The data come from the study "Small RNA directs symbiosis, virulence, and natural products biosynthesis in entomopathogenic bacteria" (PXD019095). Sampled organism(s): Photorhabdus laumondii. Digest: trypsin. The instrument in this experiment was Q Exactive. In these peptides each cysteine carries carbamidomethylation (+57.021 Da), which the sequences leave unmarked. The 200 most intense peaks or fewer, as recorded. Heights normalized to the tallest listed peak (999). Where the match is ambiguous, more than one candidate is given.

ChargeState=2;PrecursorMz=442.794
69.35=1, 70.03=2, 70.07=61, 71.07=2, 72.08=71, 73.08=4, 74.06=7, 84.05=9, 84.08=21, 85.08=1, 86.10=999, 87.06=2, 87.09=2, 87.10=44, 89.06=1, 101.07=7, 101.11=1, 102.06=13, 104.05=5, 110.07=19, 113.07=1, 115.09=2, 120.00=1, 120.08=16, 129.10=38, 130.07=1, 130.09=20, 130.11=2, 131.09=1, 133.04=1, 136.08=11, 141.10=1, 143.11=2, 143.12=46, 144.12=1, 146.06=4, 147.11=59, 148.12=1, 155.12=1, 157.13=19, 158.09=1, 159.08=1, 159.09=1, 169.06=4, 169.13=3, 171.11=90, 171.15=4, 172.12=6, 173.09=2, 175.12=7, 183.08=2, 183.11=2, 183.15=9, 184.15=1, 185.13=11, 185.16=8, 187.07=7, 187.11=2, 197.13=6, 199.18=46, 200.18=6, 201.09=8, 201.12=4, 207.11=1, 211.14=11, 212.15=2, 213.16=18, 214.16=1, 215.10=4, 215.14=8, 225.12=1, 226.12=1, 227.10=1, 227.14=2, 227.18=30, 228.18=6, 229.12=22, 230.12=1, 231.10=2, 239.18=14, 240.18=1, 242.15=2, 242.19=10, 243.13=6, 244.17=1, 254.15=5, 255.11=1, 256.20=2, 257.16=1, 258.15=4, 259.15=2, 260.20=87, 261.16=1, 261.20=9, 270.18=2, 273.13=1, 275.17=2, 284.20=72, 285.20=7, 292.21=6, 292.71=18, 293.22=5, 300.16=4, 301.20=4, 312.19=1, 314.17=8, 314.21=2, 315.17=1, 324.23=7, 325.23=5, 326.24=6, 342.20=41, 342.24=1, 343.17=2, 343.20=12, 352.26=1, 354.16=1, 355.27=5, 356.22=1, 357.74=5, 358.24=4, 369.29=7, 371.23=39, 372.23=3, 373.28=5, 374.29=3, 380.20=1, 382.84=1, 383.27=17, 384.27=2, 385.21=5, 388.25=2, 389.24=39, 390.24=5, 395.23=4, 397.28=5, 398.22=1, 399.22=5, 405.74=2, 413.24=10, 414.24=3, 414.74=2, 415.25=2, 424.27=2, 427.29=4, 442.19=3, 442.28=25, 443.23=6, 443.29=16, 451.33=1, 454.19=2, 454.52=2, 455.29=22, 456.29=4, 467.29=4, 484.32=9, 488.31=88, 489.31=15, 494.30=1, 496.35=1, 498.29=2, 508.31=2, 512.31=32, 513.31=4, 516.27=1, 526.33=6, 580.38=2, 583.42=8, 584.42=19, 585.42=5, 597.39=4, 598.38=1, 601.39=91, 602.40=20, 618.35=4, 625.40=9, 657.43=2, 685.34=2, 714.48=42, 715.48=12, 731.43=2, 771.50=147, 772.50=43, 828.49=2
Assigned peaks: immonium L/I at 86.10 | y7 at 771.50 | y5 at 601.39 | b2 at 171.11 | y4 at 488.31 | y2 at 260.20 | b3 at 284.20 | immonium V at 72.08 | y1 at 147.11 | a2 at 143.12 | internal-LL-CO at 199.18 | immonium L/I M+1 at 87.10 | y7 M+1 at 772.50 | y6 at 714.48 | internal-LVE at 342.20 | y3-H2O at 371.23 | y3 at 389.24 | y1-H2O at 129.10 | internal-LL at 227.18 | internal-VE at 229.12 | internal-LLVE at 455.29 | immonium K-NH3 at 84.08 | y1-NH3 at 130.09 | y5 M+1 at 602.40 | internal-LV at 213.16 | internal-GLLV at 383.27 | y4 M+1 at 489.31 | immonium E at 102.06 | internal-LVE M+1 at 343.20 | y6 M+1 at 715.48 | y2-H2O at 242.19 | y2 M+1 at 261.20 | immonium E-H2O at 84.05 | b6 at 625.40 | internal-EI-CO at 215.14 | internal-LV-CO at 185.16 | b3 M+1 at 285.20 | a4 at 369.29 | b2 M+1 at 172.12 | internal-LL M+1 at 228.18 | internal-LL-CO M+1 at 200.18 | internal-EI at 243.13 | internal-LLV at 326.24 | y3 M+1 at 390.24 | y6++ at 357.74 | b4 at 397.28 | internal-LLVE M+1 at 456.29 | y5++ at 301.20 | y6++ M+1 at 358.24 | immonium V M+1 at 73.08 | a6 at 597.39 | internal-VE-CO at 201.12 | y3-H2O M+1 at 372.23 | internal-GLLV M+1 at 384.27 | a3 at 256.20 | y1-H2O M+1 at 130.11 | immonium K-NH3 M+1 at 85.08 | b5 at 496.35 | internal-VE M+1 at 230.12 | y1 M+1 at 148.12 | internal-LV M+1 at 214.16 | internal-EI-H2O at 225.12 | a2 M+1 at 144.12 | immonium K at 101.11 | y1-NH3 M+1 at 131.09
Candidate: LGLLVEIK [secure, 99%]
Chemical formula: C42H77N9O11
Monoisotopic mass: 883.5743 Da
Share of listed intensity explained: 81%
Backbone bonds with an ion: 7 of 7
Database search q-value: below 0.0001
Residues whose order the peaks leave open: none